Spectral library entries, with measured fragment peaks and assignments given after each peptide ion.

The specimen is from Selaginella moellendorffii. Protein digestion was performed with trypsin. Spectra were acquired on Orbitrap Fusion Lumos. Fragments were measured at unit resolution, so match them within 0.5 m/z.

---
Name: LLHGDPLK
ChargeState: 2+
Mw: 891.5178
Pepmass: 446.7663
mz: [229.24,258.23,310.29,332.33,333.89,342.18,346.53,357.34,358.31,361.12,364.33,369.36,390.07,414.49,415.57,425.51,428.46,429.39,430.21,431.15,434.98,437.59,438.49,440.14,440.92,507.29,529.45,536.40,537.42,547.13,578.45,634.44,635.46,652.43,660.04,663.48,664.48,666.54,667.48,746.57]
abundance: [7,7,9,12,60,6,7,55,9,6,7,6,7,6,7,9,6,33,100,75,10,49,32,37,7,6,15,55,19,6,7,16,8,16,7,32,15,21,14,7]
ann: [null,null,null,null,"y6^2+",null,null,"y3","y3 M+1",null,"b3",null,null,null,null,null,null,null,null,null,null,"prec-18^2+",null,null,null,null,"y5","b5","b5 M+1",null,null,null,null,null,null,null,null,"y6",null,"b7"]
Conf.: near certain

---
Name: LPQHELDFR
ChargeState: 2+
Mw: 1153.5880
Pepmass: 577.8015
mz: [322.25,413.37,464.11,521.47,529.03,542.91,549.49,550.66,551.41,557.32,558.96,559.66,560.41,561.28,565.99,567.05,568.60,569.50,571.08,605.37,617.99,633.24,655.27,661.59,678.25,679.42,687.73,694.38,695.02,720.66,740.59,741.55,742.49,816.60,817.57,832.62,833.59,834.57,924.57,926.88]
abundance: [67,12,19,61,12,11,13,15,10,10,10,20,30,14,39,11,61,51,10,13,20,10,13,15,17,10,10,47,12,10,33,23,11,17,11,16,100,36,12,16]
ann: ["y2",null,null,"y8^2+",null,null,null,"y4",null,null,null,null,null,null,null,null,"prec-18^2+",null,null,"b5",null,null,null,null,null,null,null,null,null,null,null,null,null,"y6","y6 M+1",null,"b7","b7 M+1",null,null]
Conf.: near certain

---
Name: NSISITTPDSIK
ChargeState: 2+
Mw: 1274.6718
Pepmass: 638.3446
mz: [315.22,497.41,517.30,538.12,559.42,598.37,599.66,610.55,611.65,616.57,619.79,620.66,621.51,623.47,626.44,628.69,629.63,630.56,631.65,648.56,660.50,661.45,699.79,719.54,720.59,755.84,761.53,762.51,794.63,830.38,831.27,833.66,874.71,920.59,921.59,961.74,962.69,1033.79,1074.82,1075.79]
abundance: [16,18,10,11,19,12,8,17,10,15,13,57,16,12,13,39,69,8,9,18,28,10,9,24,9,48,56,25,16,18,11,17,17,46,21,100,34,15,12,12]
ann: ["b3","b5-18",null,"y10^2+","y5","b6-18",null,null,null,"b6",null,null,null,null,null,null,"prec-18^2+",null,null,null,"y6","y6 M+1",null,null,null,null,"y7","y7 M+1",null,null,null,null,"y8",null,null,"y9","y9 M+1",null,"y10",null]
Conf.: near certain

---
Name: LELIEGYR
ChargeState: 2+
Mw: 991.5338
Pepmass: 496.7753
mz: [243.19,332.22,356.39,395.24,414.30,417.49,450.72,468.51,469.49,474.11,476.67,478.31,479.30,481.26,482.13,482.96,484.56,485.46,487.47,488.45,490.00,524.40,559.73,565.63,593.27,603.39,605.24,606.15,616.45,635.98,637.47,638.59,646.62,651.65,663.53,695.26,750.57,751.44,806.61,808.81]
abundance: [11,11,11,13,10,11,12,11,14,12,20,43,33,12,37,12,84,13,100,40,40,24,31,13,15,10,36,33,12,22,47,45,11,10,22,11,56,29,11,11]
ann: ["b2",null,"b3","y3",null,null,null,null,"b4",null,null,null,null,null,null,null,null,null,null,null,null,"y4",null,null,null,null,null,null,null,null,"y5",null,null,null,null,null,"y6","y6 M+1",null,null]
Conf.: very likely